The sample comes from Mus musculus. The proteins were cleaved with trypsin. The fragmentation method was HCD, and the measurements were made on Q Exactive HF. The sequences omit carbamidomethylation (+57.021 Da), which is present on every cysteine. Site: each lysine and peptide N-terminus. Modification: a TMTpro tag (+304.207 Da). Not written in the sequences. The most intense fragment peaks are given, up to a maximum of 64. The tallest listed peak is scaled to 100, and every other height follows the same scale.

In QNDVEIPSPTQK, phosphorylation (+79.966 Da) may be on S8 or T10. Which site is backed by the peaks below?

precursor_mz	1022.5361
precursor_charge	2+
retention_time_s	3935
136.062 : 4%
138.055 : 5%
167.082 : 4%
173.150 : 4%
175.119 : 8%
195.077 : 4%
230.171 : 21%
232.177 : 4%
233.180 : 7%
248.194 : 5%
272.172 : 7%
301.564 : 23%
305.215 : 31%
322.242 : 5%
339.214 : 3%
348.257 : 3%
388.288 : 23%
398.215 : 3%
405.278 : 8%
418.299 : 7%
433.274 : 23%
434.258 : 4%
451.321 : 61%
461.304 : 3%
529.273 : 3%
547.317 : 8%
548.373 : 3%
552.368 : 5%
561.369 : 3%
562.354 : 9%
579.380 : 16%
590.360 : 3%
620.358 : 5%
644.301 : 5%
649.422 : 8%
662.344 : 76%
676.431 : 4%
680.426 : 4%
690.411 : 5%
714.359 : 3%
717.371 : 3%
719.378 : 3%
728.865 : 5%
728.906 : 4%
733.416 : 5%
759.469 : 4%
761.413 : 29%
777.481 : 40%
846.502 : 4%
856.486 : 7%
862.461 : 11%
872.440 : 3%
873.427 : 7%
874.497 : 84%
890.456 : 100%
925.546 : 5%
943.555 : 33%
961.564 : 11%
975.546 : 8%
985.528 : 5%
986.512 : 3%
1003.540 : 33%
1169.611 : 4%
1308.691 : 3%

y3+ at 680.426 and y4+ at 777.481: consistent with S8, not with T10. The site turns out to be S8: QNDVEIPS[Phospho]PTQK.

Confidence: 0.99
Fragment assignments: 305.215 intact tag; 405.278 a1+; 433.274 b1+; 451.321 y1+; 547.317 b2+; 561.369 y2-H2O+; 562.354 y2-NH3+; 579.380 y2+; 662.344 b3+; 680.426 y3+; 733.416 a4+; 759.469 y4-H2O+; 761.413 b4+; 777.481 y4+; 846.502 y5-H3PO4+; 862.461 a5+; 872.440 b5-H2O+; 873.427 b5-NH3+; 890.456 b5+; 943.555 y6-H3PO4+; 975.546 a6+; 985.528 b6-H2O+; 986.512 b6-NH3+; 1003.540 b6+; 1169.611 b8-H3PO4+